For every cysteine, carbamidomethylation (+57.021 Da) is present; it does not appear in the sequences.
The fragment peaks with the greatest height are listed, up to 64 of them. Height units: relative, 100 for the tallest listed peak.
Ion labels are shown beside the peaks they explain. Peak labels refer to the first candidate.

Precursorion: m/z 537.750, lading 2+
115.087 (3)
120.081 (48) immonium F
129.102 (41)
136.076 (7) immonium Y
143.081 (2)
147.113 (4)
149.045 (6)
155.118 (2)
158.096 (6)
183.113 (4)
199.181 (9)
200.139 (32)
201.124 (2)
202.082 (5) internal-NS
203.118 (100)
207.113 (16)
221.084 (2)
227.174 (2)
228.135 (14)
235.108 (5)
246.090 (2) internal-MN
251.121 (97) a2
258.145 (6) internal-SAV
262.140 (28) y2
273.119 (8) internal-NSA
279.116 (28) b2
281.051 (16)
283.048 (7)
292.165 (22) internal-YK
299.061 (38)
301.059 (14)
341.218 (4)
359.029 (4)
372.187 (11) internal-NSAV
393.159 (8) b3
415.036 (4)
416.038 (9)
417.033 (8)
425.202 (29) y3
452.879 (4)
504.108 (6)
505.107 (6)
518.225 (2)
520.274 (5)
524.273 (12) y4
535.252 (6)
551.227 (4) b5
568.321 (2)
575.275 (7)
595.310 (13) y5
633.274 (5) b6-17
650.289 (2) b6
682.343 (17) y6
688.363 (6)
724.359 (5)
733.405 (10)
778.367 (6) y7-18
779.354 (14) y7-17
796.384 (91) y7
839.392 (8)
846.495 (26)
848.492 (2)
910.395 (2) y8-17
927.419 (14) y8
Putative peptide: FMNSAVYKD (secure)
Mods: none | Chemical formula: C48H71N11O15S | Observed mass: 1073.485 Da

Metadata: Species: Homo sapiens. The data were collected using HCD fragmentation.